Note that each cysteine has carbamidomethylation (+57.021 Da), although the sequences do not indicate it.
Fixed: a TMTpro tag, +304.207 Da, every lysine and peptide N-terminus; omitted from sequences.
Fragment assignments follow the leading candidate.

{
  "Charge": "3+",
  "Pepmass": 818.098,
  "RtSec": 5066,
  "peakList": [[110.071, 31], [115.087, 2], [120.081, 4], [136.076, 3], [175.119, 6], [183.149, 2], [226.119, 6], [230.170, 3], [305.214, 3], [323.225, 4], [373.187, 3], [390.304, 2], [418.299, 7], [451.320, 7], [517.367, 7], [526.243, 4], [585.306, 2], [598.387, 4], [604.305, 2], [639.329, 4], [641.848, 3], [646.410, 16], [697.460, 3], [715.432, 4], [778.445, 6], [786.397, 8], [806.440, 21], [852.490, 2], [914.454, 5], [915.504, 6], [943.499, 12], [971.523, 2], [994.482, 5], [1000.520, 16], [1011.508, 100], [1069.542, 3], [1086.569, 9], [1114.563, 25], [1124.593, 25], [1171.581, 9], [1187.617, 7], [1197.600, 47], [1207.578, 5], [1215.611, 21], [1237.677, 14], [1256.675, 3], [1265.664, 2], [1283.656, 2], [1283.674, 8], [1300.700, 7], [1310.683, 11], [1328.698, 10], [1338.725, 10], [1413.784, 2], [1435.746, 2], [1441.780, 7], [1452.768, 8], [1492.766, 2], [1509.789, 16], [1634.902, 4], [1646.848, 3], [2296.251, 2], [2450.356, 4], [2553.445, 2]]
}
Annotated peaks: 175.119 is y_1 +R | 526.243 is y_4 +GMY | 639.329 is y_5 +L | 786.397 is y_6 +F | 914.454 is y_7 +Q | 1011.508 is y_8 +P | 1124.593 is y_9 +L | 1237.677 is y_10 +L | 1338.725 is y_11 +T | 1452.768 is y_12 +N | 1509.789 is y_13 +G | 1646.848 is y_14 +H | 418.299 is b_1 +I | 517.367 is b_2 +V | 646.410 is b_3 +E | 806.440 is b_4 +C | 943.499 is b_5 +H | 1000.520 is b_6 +G | 1114.563 is b_7 +N | 1215.611 is b_8 +T | 1328.698 is b_9 +L | 1441.780 is b_10 +L | 994.482 is y_8-NH3 | 1435.746 is y_12-NH3 | 1492.766 is y_13-NH3 | 1197.600 is b_8-H2O | 1310.683 is b_9-H2O | 390.304 is a_1 | 778.445 is a_4 | 915.504 is a_5 | 1086.569 is a_7 | 1187.617 is a_8 | 1300.700 is a_9 | 1413.784 is a_10 | 226.119 is int(PQ) | 373.187 is int(PQF) | 110.071 is imm(H) | 120.081 is imm(F) | 136.076 is imm(Y) | 305.214 is tag ion
First choice: IVECHGNTLLPQFLGMYR
How sure: near certain
Formula: C104[13C]7H175N27[15N]2O29S2; Theoretical neutral mass: 2451.2727 Da; Bond coverage: 15 of 17; Source protein: Phosphatidylinositol 5-phosphate 4-kinase type-2 beta (Pip4k2b, O88377); Residues: 171-188; Measured neutral mass: 2451.272 Da; Cleavage: one end was not made by the enzyme; Residues whose order the peaks leave open: G15-Y17

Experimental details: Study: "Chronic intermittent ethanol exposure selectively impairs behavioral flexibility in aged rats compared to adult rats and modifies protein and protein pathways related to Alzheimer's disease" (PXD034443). organism=Rattus norvegicus. Cleavage enzyme: trypsin. These spectra were measured on Q Exactive HF.